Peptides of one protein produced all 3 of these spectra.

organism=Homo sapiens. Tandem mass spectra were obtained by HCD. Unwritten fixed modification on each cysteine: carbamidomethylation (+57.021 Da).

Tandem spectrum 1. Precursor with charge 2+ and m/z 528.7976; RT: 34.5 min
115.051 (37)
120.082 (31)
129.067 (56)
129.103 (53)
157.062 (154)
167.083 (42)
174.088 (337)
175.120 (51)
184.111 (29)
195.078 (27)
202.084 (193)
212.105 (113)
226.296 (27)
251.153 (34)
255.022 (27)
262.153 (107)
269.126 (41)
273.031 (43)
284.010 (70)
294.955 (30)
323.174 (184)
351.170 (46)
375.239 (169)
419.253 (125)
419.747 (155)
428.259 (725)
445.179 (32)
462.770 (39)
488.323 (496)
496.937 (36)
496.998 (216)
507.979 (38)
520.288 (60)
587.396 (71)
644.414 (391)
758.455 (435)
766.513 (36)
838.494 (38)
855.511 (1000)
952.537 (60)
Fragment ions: {"174.088": "a(2)", "175.120": "y(1)", "184.111": "int(PN-CO)", "202.084": "b(2)", "212.105": "int(PN)", "262.153": "y(2)", "269.126": "int(PNG)", "375.239": "y(3)", "419.253": "y(8)-H2O^2", "419.747": "y(8)-NH3^2", "428.259": "y(8)^2", "462.770": "y(9)-H2O^2", "488.323": "y(4)", "520.288": "parent-NH3^2", "587.396": "y(5)", "644.414": "y(6)", "758.455": "y(7)", "855.511": "y(8)"}
Interpretation: NSPNGVLLSR
P(correct): 99%

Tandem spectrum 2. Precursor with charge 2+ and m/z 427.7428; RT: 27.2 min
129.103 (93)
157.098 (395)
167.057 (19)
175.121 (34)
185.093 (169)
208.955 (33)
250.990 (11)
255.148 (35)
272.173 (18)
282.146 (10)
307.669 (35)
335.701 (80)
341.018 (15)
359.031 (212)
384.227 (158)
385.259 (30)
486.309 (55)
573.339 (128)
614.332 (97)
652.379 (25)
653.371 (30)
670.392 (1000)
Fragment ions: {"157.098": "a(2)", "175.121": "y(1)", "185.093": "b(2)", "255.148": "y(2)-NH3", "272.173": "y(2)", "282.146": "b(3)", "335.701": "y(6)^2", "384.227": "y(7)^2", "385.259": "y(3)", "486.309": "y(4)", "573.339": "y(5)", "652.379": "y(6)-H2O", "653.371": "y(6)-NH3", "670.392": "y(6)"}
Interpretation: SPPSTLPR
P(correct): 99%

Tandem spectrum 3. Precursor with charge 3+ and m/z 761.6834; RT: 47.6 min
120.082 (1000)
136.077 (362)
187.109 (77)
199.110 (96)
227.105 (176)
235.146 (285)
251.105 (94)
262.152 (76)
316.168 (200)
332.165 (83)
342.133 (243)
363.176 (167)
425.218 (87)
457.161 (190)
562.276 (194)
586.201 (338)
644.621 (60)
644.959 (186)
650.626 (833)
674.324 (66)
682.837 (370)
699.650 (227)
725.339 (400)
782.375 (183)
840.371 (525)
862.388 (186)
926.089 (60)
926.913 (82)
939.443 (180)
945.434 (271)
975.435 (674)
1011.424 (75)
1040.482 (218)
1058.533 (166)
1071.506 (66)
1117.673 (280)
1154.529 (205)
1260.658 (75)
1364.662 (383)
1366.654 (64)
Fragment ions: {"120.082": "immonium F", "136.077": "immonium Y", "187.109": "b(2)", "199.110": "int(PE-CO)", "227.105": "int(PE)", "251.105": "int(YS)", "262.152": "y(2)", "316.168": "b(3)-H2O", "332.165": "int(SFP)", "342.133": "int(PED)", "363.176": "y(5)^2", "425.218": "y(3)", "457.161": "int(PEDD)", "562.276": "y(4)", "586.201": "int(PEDDE)", "650.626": "y(16)^3", "674.324": "y(11)-NH3^2", "682.837": "y(11)^2", "699.650": "y(17)^3", "725.339": "y(5)", "840.371": "y(6)", "862.388": "y(14)^2", "926.913": "y(15)^2", "939.443": "y(7)", "975.435": "y(16)^2", "1040.482": "y(8)", "1154.529": "y(9)", "1364.662": "y(11)"}
Interpretation: VSFPEDDEPLNTVDYHYSR
P(correct): 99%

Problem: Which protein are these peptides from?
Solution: Semaphorin-6D (SEMA6D, Q8NFY4).

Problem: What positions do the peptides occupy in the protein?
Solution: VSFPEDDEPLNTVDYHYSR (21-39), SPPSTLPR (931-938), NSPNGVLLSR (982-991).

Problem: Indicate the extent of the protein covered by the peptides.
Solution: That is 37 of 1073 residues, so 3%.